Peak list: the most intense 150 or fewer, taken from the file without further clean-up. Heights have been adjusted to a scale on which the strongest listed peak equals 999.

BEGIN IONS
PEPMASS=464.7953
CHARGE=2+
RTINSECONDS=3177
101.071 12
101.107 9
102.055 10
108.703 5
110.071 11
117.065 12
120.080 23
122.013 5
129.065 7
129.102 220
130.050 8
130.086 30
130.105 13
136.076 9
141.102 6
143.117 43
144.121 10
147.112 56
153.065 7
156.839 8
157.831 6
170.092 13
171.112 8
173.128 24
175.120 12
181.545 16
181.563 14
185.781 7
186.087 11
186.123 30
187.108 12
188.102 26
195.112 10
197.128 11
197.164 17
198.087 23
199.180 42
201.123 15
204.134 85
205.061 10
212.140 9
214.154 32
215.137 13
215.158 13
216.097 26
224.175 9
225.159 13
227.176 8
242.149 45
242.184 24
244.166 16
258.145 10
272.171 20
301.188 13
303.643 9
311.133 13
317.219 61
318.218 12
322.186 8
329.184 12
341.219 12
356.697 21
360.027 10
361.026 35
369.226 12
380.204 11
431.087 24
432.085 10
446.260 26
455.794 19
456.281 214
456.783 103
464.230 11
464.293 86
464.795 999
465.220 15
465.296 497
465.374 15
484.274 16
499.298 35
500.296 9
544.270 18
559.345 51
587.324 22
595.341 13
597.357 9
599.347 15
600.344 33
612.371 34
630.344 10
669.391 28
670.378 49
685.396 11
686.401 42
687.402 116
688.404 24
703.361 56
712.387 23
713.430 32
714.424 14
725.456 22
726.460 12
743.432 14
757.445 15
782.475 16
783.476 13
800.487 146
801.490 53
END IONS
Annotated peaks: 464.795 (precursor²⁺), 465.296 (precursor²⁺ iso1), 129.102 (y1-H2O), 456.281 (precursor-NH3²⁺), 800.487 (y7), 687.402 (y6), 456.783 (precursor-NH3²⁺ iso1), 204.134 (y2), 317.219 (y3), 147.112 (y1), 801.490 (y7 iso1), 559.345 (y5), 670.378 (y6-NH3), 242.149 (int. LQ), 143.117 (int. LG-CO), 612.371 (b5), 214.154 (int. LQ-CO), 130.086 (y1-NH3), 186.123 (y2-H2O), 669.391 (y6-H2O), 446.260 (y4), 688.404 (y6 iso1), 242.184 (b2), 725.456 (b6), 455.794 (precursor-H2O²⁺), 782.475 (b7), 484.274 (int. LQIE), 783.476 (b7 iso1), 130.105 (y1-H2O iso1), 595.341 (b5-NH3), 225.159 (b2-NH3), 187.108 (y2-NH3), 726.460 (b6 iso1), 101.071 (imm. Q), 102.055 (imm. E), 144.121 (int. LG-CO iso1), 101.107 (a1), 224.175 (b2-H2O), 171.112 (int. LG)
Rank 1: KLQIELGK
Posterior probability: 0.99
Share of listed intensity explained: 73% | Cleavages seen: 7 of 7 | Protein's organism: Mus musculus | Observed mass: 927.576 Da | Cleavage: one end was not made by the enzyme

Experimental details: Organism(s): Mus musculus. Immortalized mouse bone-marrow-derived macrophages were stimulated with hexa-acylated Kdo2-lipid A or tetra-acylated lipid IVa extracellularly, by transfection, or by Pam3CSK4 priming followed by transfection (non-canonical inflammasome stimulation), and profiled by label-free proteomics. These runs are a pilot comparing acyloxyacyl hydrolase (AOAH) knockout and wild-type macrophages under double stimulation with Kdo2-lipid A. Experimental condition: strain: immortalized bone-marrow-derived macrophages (iBMDM); material: cells; genotype: wild type; treatment: Pam3CSK4 priming then transfected Kdo2-lipid A (double stimulation); time: 6 h priming then 24 h transfection. Enzyme: trypsin. Acquired on LTQ Orbitrap Elite with HCD.